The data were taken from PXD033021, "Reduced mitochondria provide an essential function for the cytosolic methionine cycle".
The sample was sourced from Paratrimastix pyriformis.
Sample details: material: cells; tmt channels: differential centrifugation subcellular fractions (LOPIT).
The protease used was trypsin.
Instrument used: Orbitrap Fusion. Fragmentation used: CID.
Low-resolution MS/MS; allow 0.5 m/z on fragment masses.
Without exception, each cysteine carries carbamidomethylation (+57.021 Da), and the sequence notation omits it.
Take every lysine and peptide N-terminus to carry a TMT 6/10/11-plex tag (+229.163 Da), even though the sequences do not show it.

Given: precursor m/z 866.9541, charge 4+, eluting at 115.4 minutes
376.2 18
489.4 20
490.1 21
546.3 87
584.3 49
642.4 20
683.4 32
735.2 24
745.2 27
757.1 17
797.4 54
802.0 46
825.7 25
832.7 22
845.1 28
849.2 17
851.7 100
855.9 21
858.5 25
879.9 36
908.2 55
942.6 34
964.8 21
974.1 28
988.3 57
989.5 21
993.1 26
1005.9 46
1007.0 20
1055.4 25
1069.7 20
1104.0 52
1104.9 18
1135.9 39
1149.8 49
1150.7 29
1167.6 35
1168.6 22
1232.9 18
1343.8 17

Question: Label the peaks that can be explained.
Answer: 376.2 -> y1, 489.4 -> y2, 546.3 -> y3, 683.4 -> y4, 797.4 -> y5, 1167.6 -> y8, 584.3 -> y8++, 879.9 -> y20+++, 642.4 -> b4, 745.2 -> b12++, 802.0 -> b13++, 851.7 -> b14++, 908.2 -> b15++, 1069.7 -> b17++, 1149.8 -> b18++, 974.1 -> b23+++, 993.1 -> b24+++, 988.3 -> b16++ or y14++, 1168.6 -> y8 M+1

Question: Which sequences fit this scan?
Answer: ALVEADRYPGTSLVICYCPCINHGLK
ID confidence: 99%
Could also be: n/a

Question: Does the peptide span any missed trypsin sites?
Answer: Yes: after R7 (1 in all).